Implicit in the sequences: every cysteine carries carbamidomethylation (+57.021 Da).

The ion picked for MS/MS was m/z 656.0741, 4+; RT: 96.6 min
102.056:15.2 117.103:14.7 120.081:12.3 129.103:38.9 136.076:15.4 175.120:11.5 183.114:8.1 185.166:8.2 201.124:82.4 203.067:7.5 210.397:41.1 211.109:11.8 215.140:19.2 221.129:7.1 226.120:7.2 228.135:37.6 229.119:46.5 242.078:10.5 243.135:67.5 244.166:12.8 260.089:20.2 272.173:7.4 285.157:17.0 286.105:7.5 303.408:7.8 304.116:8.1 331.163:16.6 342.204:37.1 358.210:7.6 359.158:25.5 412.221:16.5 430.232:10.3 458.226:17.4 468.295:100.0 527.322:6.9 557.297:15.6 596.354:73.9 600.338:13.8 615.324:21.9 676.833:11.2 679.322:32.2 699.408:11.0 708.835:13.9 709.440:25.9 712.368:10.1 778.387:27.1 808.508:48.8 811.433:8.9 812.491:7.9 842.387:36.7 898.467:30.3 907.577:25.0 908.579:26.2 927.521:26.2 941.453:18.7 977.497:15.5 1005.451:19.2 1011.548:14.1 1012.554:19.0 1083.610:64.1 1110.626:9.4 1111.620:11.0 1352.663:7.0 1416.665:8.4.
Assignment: VESDTFGELKVPADKYYGAQTM[Oxidation]R
Estimated probability: 0.90
Formula: C115H177N29O39S
Calculated monoisotopic mass: 2620.2479 Da
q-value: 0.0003
From protein: fumarate hydratase (Fum1, Q8SXM1)
Position in protein: 36-58
Species: Drosophila melanogaster
Annotation: 102.056 E immonium, 120.081 F immonium, 136.076 Y immonium, 175.120 y1, 201.124 a2, 211.109 b2-H2O, 229.119 b2, 286.105 int. SDT-H2O, 304.116 int. SDT, 331.163 y6-H2O 2+, 412.221 int. PADK, 615.324 y6-CH4SO, 676.833 y12-CH4SO 2+, 679.322 y6, 708.835 y12 2+, 778.387 y7-CH4SO, 842.387 y7, 941.453 y8-CH4SO, 1005.451 y8, 1352.663 y12-CH4SO, 1416.665 y12
Likely interfering peptide: VQGVDLVEINPK, charge 2, m/z 655.87; its peaks: 228.135 b2, 244.166 y2, 285.157 b3, 358.210 y3, 600.338 y5, 699.408 y6, 812.491 y7, 927.521 y8, 1083.610 y10

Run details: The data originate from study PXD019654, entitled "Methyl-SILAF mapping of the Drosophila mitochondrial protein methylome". Biological source: Drosophila melanogaster. Digestion: trypsin. The spectra were recorded with HCD fragmentation.